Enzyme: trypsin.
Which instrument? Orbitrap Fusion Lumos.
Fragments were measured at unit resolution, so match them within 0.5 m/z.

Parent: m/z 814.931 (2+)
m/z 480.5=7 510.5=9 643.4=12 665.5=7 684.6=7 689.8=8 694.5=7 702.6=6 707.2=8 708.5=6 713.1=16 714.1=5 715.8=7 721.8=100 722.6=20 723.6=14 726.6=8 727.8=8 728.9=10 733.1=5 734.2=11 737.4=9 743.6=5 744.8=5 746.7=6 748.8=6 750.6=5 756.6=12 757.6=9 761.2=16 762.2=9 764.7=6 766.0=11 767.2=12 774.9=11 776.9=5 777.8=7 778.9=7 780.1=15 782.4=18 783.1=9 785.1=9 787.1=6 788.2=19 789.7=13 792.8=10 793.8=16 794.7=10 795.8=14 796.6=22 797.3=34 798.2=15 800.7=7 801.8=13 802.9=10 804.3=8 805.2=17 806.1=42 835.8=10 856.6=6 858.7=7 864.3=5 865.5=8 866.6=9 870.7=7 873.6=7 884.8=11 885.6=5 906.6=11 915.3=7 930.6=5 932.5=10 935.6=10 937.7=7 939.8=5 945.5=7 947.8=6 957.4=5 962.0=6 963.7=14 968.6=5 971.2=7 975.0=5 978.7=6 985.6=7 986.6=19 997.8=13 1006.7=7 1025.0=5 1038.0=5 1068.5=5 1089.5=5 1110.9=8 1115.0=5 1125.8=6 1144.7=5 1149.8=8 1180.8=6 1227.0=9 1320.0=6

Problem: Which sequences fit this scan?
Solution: VSSETQLQLYGLYK
Match confidence: 0.99

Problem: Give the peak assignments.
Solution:
480.5,y4
643.4,y5
721.8,y12(2+)
756.6,y6
806.1,p-H2O(2+)
856.6,b8-NH3
873.6,b8
968.6,b9-H2O
986.6,b9
997.8,y8
1125.8,y9
1149.8,b10
1320.0,b12